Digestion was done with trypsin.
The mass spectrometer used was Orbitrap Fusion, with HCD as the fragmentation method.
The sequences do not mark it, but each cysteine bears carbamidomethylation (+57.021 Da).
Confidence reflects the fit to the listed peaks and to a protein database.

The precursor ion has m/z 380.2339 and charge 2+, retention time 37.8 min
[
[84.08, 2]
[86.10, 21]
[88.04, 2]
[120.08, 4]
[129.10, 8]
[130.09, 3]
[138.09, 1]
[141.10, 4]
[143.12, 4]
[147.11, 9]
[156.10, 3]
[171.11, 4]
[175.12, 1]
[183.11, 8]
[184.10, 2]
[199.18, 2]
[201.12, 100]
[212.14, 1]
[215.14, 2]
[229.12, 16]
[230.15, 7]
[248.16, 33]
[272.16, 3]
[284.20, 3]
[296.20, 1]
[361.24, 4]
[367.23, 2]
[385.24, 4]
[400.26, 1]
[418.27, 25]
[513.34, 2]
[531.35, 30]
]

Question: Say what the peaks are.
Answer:
y1 147.11
y2 248.16
y3 361.24
y4 418.27
y5 531.35
b2 229.12
y1-H2O 129.10
y1-NH3 130.09
y2-H2O 230.15
y4-H2O 400.26
y5-H2O 513.34
a1 88.04
a2 201.12
internal-LG-CO 143.12
internal-LG 171.11
internal-IT 215.14
internal-GIT 272.16
internal-LLG 284.20
internal-LGIT 385.24
K-NH3 immonium 84.08
L/I immonium 86.10

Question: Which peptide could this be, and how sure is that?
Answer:
#1 DLLGITK (0.99)

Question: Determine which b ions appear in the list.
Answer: b2.